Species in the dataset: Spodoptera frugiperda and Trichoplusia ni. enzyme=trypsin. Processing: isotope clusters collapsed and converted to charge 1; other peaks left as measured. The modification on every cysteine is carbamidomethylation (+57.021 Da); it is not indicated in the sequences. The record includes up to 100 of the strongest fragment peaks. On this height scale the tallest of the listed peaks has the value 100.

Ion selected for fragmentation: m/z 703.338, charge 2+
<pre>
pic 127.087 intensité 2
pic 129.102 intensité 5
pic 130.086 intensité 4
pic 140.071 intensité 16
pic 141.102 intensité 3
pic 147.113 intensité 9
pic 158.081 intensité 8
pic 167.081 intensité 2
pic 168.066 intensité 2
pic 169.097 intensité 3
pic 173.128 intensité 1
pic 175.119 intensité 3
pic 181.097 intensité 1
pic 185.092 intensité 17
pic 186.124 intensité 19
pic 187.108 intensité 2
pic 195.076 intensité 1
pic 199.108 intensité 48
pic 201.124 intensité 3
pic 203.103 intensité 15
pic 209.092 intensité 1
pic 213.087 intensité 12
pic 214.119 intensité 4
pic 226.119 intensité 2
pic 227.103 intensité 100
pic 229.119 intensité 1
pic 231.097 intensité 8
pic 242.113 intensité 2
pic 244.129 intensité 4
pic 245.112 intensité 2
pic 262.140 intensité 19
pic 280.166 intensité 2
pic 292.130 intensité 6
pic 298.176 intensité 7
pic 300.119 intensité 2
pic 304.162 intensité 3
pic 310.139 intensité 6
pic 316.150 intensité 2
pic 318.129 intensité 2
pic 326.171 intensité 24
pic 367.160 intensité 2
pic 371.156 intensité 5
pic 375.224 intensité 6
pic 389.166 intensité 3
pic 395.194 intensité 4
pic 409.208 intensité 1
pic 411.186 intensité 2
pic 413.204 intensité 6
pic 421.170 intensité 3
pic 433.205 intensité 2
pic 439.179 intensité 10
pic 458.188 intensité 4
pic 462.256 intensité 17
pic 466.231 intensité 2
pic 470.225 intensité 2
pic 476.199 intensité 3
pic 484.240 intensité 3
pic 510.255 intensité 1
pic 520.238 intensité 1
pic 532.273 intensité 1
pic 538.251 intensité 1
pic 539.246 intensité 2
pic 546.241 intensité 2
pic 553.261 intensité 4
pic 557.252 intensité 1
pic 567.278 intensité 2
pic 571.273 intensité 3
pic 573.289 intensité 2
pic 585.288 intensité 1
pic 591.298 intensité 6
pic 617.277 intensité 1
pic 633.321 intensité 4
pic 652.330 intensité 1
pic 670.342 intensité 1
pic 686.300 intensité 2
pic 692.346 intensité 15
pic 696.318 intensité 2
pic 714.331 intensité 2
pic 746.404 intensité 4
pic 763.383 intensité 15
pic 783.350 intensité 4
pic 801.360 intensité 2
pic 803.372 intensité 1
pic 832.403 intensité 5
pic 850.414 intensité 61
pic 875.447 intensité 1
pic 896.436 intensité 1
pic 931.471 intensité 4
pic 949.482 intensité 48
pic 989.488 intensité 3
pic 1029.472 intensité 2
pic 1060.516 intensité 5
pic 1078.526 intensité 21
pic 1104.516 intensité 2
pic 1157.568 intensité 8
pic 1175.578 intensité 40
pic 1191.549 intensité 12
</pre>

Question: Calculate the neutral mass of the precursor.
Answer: Take the m/z, subtract 1.00728, multiply what remains by 2, and you get 1404.661 Da.

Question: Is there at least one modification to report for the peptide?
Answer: Modifications to report: none.

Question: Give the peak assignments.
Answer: 147.113 = y1, 262.140 = y2, 375.224 = y3, 462.256 = y4, 591.298 = y5, 692.346 = y6, 763.383 = y7, 850.414 = y8, 949.482 = y9, 1078.526 = y10, 1175.578 = y11, 231.097 = b2, 714.331 = b7, 129.102 = y1-H2O, 130.086 = y1-NH3, 244.129 = y2-H2O, 245.112 = y2-NH3, 573.289 = y5-H2O, 832.403 = y8-H2O, 931.471 = y9-H2O, 1060.516 = y10-H2O, 1157.568 = y11-H2O, 213.087 = b2-H2O, 310.139 = b3-H2O, 439.179 = b4-H2O, 538.251 = b5-H2O, 696.318 = b7-H2O, 203.103 = a2, 169.097 = internal VS-H2O, 173.128 = internal SI-CO, 181.097 = internal TP-H2O, 187.108 = internal VS, 199.108 = internal TP, 201.124 = internal SI, 209.092 = internal PE-H2O, 227.103 = internal PE, 229.119 = internal EV, 300.119 = internal TES-H2O, 316.150 = internal EVS, 318.129 = internal TES, 326.171 = internal PEV, 389.166 = internal SATE, 413.204 = internal PEVS, 484.240 = internal PEVSA, 585.288 = internal PEVSAT

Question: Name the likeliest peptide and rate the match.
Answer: ETPEVSATESIDK
Confidence in the match: firm, 99%
Close rivals: none found

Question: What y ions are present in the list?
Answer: y1, y2, y3, y4, y5, y6, y7, y8, y9, y10 and y11.

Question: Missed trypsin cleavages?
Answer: Count: 0.

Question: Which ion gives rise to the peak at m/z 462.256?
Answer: The signal at m/z 462.256 corresponds to y4, namely the last 4 residues (SIDK), charge 1+.